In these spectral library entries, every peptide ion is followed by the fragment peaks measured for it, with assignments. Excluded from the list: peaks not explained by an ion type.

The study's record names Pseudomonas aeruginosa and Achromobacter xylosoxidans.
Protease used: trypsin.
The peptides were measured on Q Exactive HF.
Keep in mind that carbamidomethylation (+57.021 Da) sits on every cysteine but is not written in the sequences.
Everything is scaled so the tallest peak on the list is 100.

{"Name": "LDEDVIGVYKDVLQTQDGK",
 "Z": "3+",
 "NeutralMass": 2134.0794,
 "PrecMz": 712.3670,
 "peaks": [[229.118, 100, "b2"], [1003.501, 96, "y9"], [789.408, 75, "y7"], [360.103, 68, "internal DED"], [548.267, 66, "y5"], [1294.661, 65, "y11"], [204.134, 64, "y2"], [201.123, 61, "a2"], [725.875, 60, "y13²⁺"], [676.327, 49, "y6"], [473.188, 48, "b4"], [245.076, 43, "internal DE"], [459.172, 43, "internal DEDV"], [782.417, 43, "y14²⁺"], [319.159, 40, "y3"], [1011.498, 39, "y18²⁺"], [888.483, 37, "y8"], [292.164, 37, "internal YK"], [1131.593, 36, "y10"], [344.144, 33, "internal EDV"], [953.991, 31, "y17²⁺"], [1450.744, 30, "y13"], [447.216, 29, "y4"], [572.255, 28, "b5"], [270.180, 24, "internal VIG"], [647.840, 24, "y11²⁺"], [544.258, 22, "a5"], [659.303, 22, "y6-NH3"], [1247.621, 21, "b11"], [889.476, 19, "y16²⁺"], [455.175, 19, "b4-H2O"], [832.457, 19, "y15²⁺ M+1"], [187.107, 17, "y2-NH3"], [326.133, 17, "internal EDV-H2O"], [831.956, 15, "y15²⁺"], [986.494, 15, "b9-H2O"], [1132.578, 14, "b10"], [430.194, 14, "y4-NH3"], [658.315, 13, "y6-H2O"], [215.102, 12, "internal DV"], [340.152, 11, "b3-H2O"]]}
P(correct): 0.99